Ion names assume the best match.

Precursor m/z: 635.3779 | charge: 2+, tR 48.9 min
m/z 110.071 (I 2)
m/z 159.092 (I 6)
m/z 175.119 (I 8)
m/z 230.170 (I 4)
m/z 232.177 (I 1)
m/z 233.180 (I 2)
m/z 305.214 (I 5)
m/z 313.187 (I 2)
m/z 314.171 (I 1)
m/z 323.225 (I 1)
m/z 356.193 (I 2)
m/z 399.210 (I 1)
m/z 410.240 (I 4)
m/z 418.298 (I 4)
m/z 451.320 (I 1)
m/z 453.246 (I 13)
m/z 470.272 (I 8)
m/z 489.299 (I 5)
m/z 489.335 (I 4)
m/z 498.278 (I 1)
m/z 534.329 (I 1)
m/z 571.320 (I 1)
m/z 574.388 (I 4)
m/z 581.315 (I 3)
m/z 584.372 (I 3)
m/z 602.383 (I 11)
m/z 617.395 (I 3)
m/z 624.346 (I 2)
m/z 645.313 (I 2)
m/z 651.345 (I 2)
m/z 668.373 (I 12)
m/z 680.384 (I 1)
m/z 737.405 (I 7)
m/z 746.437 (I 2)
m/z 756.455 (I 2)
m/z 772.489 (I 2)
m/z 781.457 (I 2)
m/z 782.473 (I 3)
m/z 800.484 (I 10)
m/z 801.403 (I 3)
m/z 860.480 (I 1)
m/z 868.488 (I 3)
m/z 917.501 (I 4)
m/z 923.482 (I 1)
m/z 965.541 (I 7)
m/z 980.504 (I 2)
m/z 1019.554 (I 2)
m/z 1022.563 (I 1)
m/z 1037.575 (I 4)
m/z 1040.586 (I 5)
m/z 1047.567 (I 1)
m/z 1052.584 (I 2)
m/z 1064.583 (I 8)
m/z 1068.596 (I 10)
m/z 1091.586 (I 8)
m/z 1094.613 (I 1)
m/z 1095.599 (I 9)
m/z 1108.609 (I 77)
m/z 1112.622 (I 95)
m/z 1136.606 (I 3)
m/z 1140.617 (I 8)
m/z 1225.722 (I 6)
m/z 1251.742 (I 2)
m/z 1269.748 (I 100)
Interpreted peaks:
175.119  y1 +R
470.272  y4 +PPT
571.320  y5 +T
668.373  y6 +P
781.457  y7 +L
868.488  y8 +S
489.299  b2 +[TMTpro]-PS
602.383  b3 +L
800.484  b5 +PT
356.193  y3-NH3
453.246  y4-NH3
651.345  y6-NH3
584.372  b3-H2O
782.473  b5-H2O
574.388  a3
772.489  a5
1269.748  parent
305.214  cleaved tag
Putative peptide: [TMTpro]-PSLPTPPTR
Confidence: 99%
Runners-up: none
PTMs: a TMTpro tag on the N-terminus | Calculated mass: 1268.7413 Da | Error: -0.1 ppm | Intensity explained: 38% | Cleavages seen: 6 of 8 | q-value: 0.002 | Order not fixed by the main ion series: P6-T8

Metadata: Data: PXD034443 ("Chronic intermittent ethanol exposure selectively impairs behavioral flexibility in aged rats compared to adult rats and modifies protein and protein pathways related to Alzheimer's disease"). Sample source (organism): Rattus norvegicus. The sample: material: hippocampus; time: aged (70 weeks old at start); tmt mix: ethanol gavage and water gavage rats; fraction: 6. For digestion, trypsin was used. Instrument | Q Exactive HF.